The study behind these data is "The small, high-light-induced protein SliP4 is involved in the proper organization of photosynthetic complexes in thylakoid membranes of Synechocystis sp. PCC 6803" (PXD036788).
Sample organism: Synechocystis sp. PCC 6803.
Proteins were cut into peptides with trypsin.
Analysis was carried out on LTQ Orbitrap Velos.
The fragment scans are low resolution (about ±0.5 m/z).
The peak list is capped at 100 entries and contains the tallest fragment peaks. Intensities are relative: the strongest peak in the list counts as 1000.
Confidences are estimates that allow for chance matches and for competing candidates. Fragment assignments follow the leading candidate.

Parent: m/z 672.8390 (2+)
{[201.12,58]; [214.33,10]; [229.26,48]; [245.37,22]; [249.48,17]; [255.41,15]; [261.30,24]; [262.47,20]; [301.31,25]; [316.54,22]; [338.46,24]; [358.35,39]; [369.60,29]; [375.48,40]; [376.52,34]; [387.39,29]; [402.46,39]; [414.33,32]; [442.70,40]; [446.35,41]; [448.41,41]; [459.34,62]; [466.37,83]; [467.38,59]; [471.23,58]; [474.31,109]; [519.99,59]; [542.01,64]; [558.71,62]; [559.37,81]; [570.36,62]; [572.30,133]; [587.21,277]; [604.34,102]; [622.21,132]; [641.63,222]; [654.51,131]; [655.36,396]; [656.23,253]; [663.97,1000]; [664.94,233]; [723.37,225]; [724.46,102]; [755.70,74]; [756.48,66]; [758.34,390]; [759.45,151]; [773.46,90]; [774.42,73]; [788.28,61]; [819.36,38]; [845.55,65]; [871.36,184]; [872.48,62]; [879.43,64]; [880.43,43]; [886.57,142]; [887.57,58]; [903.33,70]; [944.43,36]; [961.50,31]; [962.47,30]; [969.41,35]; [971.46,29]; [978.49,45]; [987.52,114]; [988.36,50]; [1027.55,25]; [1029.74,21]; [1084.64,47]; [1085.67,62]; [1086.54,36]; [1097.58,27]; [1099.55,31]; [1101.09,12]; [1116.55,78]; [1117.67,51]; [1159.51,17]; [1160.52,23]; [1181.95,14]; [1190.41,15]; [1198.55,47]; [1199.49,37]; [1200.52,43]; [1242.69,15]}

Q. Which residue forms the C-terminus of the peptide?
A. K (lysine).

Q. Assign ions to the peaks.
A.
201.12  a2
229.26  b2
358.35  b3
459.34  b4
466.37  y4
604.34  b5-H2O or y6-H2O
622.21  b5 or y6
663.97  precursor-H2O^2+
723.37  y7 or b6
879.43  b8
880.43  b8 isotope
886.57  y8
887.57  y8 isotope
969.41  y9-H2O
987.52  y9
988.36  y9 isotope
1097.58  b10
1099.55  y10-NH3
1116.55  y10
1117.67  y10 isotope
1198.55  b11
1199.49  b11 isotope

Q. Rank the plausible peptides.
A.
* DIETYTGVFATK (prob. 99%)